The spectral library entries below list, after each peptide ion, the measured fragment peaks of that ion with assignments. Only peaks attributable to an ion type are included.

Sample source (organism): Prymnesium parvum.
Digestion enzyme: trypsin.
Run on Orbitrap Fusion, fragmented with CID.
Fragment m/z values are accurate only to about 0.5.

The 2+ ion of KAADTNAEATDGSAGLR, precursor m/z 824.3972
[
386.21	15 [b4]
416.46	8 [y4]
560.33	100 [y6]
672.41	14 [b7]
673.46	6 [b7 isotope]
675.37	21 [y7]
760.35	15 [y16++]
776.41	26 [y8]
777.27	14 [y8 isotope]
784.33	9 [b8-NH3]
801.45	14 [b8]
815.85	51 [p-H2O++]
847.45	68 [y9]
848.40	28 [y9 isotope]
872.50	9 [b9]
976.48	64 [y10]
977.42	9 [y10 isotope]
1047.61	41 [y11]
1048.66	7 [y11 isotope]
1088.49	55 [b11]
1089.39	16 [b11 isotope]
1161.60	44 [y12]
1162.59	18 [y12 isotope]
1262.52	42 [y13]
1377.64	12 [y14]
1378.52	10 [y14 isotope]
1448.71	7 [y15]
1519.69	15 [y16]
1520.87	7 [y16 isotope]
]
Confidence: confident, 99%

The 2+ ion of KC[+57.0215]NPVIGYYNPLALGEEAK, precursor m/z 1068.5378
[
386.21	12 [b3-NH3]
533.30	33 [y5]
599.47	16 [b5]
646.36	37 [y6]
647.33	13 [y6 isotope]
695.26	16 [b6-NH3]
712.40	46 [b6]
713.40	17 [b6 isotope]
717.33	23 [y7]
718.41	14 [y7 isotope]
927.45	26 [y9]
932.52	28 [b8]
1023.51	24 [y10-H2O]
1041.54	28 [y10]
1095.46	12 [b9]
1204.59	25 [y11]
1205.55	23 [y11 isotope]
1209.63	25 [b10]
1367.73	13 [y12]
1402.66	12 [b12-NH3]
1419.68	13 [b12]
1424.66	100 [y13]
1537.85	16 [y14]
1733.84	14 [y16]
]
Confidence: confident, 99%